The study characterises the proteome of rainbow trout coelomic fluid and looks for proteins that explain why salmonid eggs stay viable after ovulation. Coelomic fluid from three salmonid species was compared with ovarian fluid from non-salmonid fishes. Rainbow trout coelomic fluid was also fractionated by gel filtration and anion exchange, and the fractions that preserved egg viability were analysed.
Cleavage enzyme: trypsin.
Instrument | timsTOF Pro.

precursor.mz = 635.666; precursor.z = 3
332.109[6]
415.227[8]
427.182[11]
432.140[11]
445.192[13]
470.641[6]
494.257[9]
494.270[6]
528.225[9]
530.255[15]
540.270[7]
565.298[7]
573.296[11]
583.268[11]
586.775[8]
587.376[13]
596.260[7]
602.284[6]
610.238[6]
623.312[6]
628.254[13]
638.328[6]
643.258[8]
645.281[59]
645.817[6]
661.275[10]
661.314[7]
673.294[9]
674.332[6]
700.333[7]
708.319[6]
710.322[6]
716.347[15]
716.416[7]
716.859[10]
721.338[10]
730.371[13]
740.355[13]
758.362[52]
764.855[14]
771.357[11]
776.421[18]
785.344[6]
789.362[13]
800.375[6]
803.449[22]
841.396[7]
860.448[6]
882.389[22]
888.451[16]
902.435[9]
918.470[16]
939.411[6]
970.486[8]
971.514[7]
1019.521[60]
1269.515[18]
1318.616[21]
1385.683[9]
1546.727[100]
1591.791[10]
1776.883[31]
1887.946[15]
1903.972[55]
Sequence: KGQTDDLKTDSEIDLVK
Estimated probability: 0.99
Modified residues: none
Molecular formula: C80H137N21O32
Theoretical neutral mass: 1903.9739 Da
Intensity explained: 57%
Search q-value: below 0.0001
Observed mass: 1903.976 Da
Residues whose order the peaks leave open: L15-K17
Labelled peaks:
TDD internal	332.109
b4+	415.227
TDDL internal	445.192
b9++	494.257
b5+	530.255
y10-H2O++	565.298
b11-NH3++	586.775
y5+	587.376
b6-NH3+	628.254
b6+	645.281
b13++	716.347
y6+	716.416
a7+	730.371
b7-H2O+	740.355
b7+	758.362
b14-H2O++	764.855
y7+	803.449
y15++	860.448
y8+	918.470
b9-NH3+	970.486
y9+	1019.521
b12+	1318.616
b14+	1546.727
y14+	1591.791
y16+	1776.883